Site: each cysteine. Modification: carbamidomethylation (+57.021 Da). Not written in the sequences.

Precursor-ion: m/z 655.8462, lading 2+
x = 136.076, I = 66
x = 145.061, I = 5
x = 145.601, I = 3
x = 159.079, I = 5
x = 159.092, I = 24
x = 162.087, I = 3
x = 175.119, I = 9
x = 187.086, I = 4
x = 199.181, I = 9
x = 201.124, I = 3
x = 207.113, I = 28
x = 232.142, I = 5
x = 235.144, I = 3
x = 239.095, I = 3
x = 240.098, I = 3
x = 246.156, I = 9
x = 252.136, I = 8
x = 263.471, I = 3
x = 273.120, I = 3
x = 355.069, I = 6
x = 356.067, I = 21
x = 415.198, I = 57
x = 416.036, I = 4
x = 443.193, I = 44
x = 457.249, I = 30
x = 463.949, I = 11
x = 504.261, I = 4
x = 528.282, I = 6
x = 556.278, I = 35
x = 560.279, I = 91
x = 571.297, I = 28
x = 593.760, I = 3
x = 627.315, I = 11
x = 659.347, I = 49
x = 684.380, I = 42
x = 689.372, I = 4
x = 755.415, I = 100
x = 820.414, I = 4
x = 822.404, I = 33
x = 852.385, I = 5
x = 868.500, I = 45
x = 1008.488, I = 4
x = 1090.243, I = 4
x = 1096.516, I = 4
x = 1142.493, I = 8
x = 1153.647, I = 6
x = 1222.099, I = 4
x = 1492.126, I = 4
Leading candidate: (pyro)-QPAYLALNPQGR
Confidence: 99%
Molecular formula: C59H91N17O17 | Mass error: -0.0 ppm | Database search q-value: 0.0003 | Species: Pseudomonas aeruginosa | Residues whose order the peaks leave open: Q1-Y4, P9-Q10
Peak identities: {"136.076": "imm(Y)", "175.119": "y1", "232.142": "y2", "252.136": "a3", "415.198": "a4", "443.193": "b4", "457.249": "y4", "528.282": "a5", "556.278": "b5", "571.297": "y5", "627.315": "b6", "684.380": "y6", "755.415": "y7", "868.500": "y8"}

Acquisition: The sample material stems from Pseudomonas aeruginosa BWHPSA046. Lysate (1 mg/mL) incubated with CyC32yne 200 µM or DMSO overnight; click reaction with desthiobiotin-PEG3-azide; acetone precipitation; streptavidin enrichment; in-gel trypsin digestion; nanoLC-MS/MS on Q Exactive Plus (HCD). Conditions of this sample: strain: PAO1; material: total cell lysate; extract: streptavidin enrichment of desthiobiotin-clicked proteins. enzyme=trypsin. Run on Q Exactive Plus. Processing: isotope clusters collapsed and converted to charge 1; other peaks left as measured.